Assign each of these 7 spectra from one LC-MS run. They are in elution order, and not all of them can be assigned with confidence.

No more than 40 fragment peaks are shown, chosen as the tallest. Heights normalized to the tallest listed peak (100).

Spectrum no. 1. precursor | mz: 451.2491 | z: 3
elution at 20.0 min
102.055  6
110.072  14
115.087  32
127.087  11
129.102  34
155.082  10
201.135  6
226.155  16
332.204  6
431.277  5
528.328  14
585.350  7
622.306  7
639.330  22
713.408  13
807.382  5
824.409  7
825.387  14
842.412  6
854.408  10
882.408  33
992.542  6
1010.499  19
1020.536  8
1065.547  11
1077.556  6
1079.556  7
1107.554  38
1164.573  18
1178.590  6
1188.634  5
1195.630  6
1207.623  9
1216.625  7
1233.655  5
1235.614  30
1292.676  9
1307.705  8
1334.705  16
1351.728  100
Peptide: RGPRGDQGPVGRT-[-0.9840]
ID confidence: 0.99
PTMs: amidation on the C-terminus | Formula: C54H94N24O17 | Calculated monoisotopic mass: 1350.7229 Da | Neutral mass: 1350.725 Da
Peak labels:
y(3): 332.204
y(4): 431.277
y(5): 528.328
y(6): 585.350
b(6)-NH3: 622.306
b(6): 639.330
y(7): 713.408
b(8)-NH3: 807.382
b(8): 824.409
a(10): 992.542
b(10): 1020.536
b(11): 1077.556
y(12)-NH3: 1178.590
y(12): 1195.630
b(12)-NH3: 1216.625
b(12): 1233.655
parent: 1351.728

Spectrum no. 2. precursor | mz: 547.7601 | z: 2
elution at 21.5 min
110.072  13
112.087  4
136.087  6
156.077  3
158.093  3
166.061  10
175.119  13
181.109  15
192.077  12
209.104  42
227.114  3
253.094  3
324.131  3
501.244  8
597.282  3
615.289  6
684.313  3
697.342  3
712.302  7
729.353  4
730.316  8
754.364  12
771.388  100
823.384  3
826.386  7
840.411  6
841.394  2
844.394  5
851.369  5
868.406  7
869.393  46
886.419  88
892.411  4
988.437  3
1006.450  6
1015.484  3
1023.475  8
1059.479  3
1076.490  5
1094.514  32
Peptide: AHDGGRYYR
ID confidence: 0.99
PTMs: none | Formula: C47H67N17O14 | Calculated monoisotopic mass: 1093.5053 Da | Neutral mass: 1093.506 Da
Peak labels:
immonium H: 110.072
immonium R-NH3: 112.087
y(1)-NH3: 158.093
y(1): 175.119
a(2): 181.109
b(2): 209.104
int(HD): 253.094
b(3): 324.131
y(3): 501.244
y(5)-NH3: 697.342
y(6)-NH3: 754.364
y(6): 771.388
y(7)-H2O: 868.406
y(7)-NH3: 869.393
y(7): 886.419
y(8)-NH3: 1006.450
y(8): 1023.475
parent: 1094.514

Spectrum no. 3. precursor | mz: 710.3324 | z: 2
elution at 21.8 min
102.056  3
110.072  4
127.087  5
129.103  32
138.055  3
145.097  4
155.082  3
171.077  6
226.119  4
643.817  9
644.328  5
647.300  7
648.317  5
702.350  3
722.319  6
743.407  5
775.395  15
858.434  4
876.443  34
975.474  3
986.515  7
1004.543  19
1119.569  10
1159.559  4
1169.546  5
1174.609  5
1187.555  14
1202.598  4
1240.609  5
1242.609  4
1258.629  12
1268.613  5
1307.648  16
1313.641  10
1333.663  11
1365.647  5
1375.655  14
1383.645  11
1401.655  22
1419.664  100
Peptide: unidentified
Neutral mass: 1418.650 Da

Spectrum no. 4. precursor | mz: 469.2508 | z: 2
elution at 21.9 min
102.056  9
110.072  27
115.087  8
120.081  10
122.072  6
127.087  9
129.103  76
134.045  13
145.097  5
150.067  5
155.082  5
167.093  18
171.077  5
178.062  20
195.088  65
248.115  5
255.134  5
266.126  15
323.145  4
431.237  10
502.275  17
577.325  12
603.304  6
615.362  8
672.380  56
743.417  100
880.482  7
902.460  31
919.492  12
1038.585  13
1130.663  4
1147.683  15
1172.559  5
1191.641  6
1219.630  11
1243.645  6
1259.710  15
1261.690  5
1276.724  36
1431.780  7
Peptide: GHAGLAGARGA
ID confidence: 0.99
PTMs: none | Formula: C38H64N16O12 | Calculated monoisotopic mass: 936.4890 Da | Neutral mass: 936.487 Da
Peak labels:
immonium H: 110.072
a(2): 167.093
b(2): 195.088
b(3)-H2O: 248.115
b(3): 266.126
b(4): 323.145
y(5): 431.237
y(6): 502.275
y(7): 615.362
y(8): 672.380
y(9): 743.417
y(10): 880.482

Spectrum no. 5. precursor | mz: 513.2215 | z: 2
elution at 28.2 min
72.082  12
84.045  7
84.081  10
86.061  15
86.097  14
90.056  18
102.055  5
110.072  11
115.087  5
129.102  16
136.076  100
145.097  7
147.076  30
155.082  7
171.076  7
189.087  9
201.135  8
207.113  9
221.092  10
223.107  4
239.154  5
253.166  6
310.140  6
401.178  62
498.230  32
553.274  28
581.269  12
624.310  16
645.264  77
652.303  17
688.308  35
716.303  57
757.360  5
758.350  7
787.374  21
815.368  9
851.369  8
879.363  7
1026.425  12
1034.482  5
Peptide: REDPM[+15.9949]AYGA
ID confidence: 0.99
PTMs: oxidation on M5 | Formula: C42H64N12O16S | Calculated monoisotopic mass: 1024.4284 Da | Neutral mass: 1024.428 Da
Peak labels:
immonium E-H2O: 84.045
y(1): 90.056
immonium E: 102.055
immonium Y: 136.076
y(2): 147.076
int(YG): 221.092
y(3): 310.140
b(3): 401.178
b(4): 498.230
b(5)-CH4SO: 581.269
b(5): 645.264
b(6)-CH4SO: 652.303
a(6): 688.308
b(6): 716.303
b(7)-CH4SO: 815.368
a(7): 851.369
b(7): 879.363

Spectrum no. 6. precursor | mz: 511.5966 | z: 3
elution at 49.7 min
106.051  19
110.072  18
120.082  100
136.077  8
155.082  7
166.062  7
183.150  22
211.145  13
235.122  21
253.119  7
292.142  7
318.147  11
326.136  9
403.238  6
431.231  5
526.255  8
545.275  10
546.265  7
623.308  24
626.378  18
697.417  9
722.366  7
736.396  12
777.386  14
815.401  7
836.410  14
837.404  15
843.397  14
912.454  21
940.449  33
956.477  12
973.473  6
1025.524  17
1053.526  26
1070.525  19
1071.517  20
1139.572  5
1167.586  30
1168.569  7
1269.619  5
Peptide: LPPHPGHPGYINFS
ID confidence: 0.90
PTMs: none | Formula: C73H101N19O18 | Calculated monoisotopic mass: 1531.7572 Da | Neutral mass: 1531.768 Da
Peak labels:
y(1): 106.051
immonium H: 110.072
immonium F: 120.082
immonium Y: 136.077
a(2): 183.150
b(2): 211.145
y(2): 253.119
int(HPG): 292.142
int(PGY): 318.147
int(PGYI): 431.231
int(PHPGH): 526.255
int(PGYIN): 545.275
int(PPHPGH): 623.308
b(7): 736.396
y(9)-H2O: 973.473
b(10): 1053.526
y(10)-H2O: 1070.525

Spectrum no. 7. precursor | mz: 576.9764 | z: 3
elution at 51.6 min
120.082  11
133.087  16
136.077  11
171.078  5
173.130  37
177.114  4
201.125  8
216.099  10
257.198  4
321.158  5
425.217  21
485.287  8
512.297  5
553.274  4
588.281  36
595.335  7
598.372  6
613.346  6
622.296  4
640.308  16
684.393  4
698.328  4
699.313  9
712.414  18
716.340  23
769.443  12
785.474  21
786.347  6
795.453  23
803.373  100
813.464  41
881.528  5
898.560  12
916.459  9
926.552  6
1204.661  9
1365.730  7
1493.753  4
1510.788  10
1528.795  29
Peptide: SLQRLNTLSQYSRY
ID confidence: 0.99
PTMs: none | Formula: C75H121N23O24 | Calculated monoisotopic mass: 1727.8955 Da | Neutral mass: 1727.907 Da
Peak labels:
immonium Y: 136.077
a(2): 173.130
b(2): 201.125
int(NT): 216.099
y(2)-NH3: 321.158
y(3): 425.217
b(4): 485.287
int(QRLN): 512.297
y(4): 588.281
b(5): 598.372
y(5)-H2O: 698.328
y(5)-NH3: 699.313
b(6): 712.414
y(5): 716.340
y(6)-NH3: 786.347
b(7)-H2O: 795.453
y(6): 803.373
b(7): 813.464
y(7): 916.459
b(8): 926.552
y(12)-H2O: 1510.788
y(12): 1528.795

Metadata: Source organism: Homo sapiens. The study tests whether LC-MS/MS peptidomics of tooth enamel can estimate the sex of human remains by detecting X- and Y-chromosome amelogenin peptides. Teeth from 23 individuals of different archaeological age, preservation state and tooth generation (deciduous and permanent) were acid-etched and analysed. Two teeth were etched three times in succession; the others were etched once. Digestion enzyme: none used. Measurements were performed with Q Exactive as the instrument.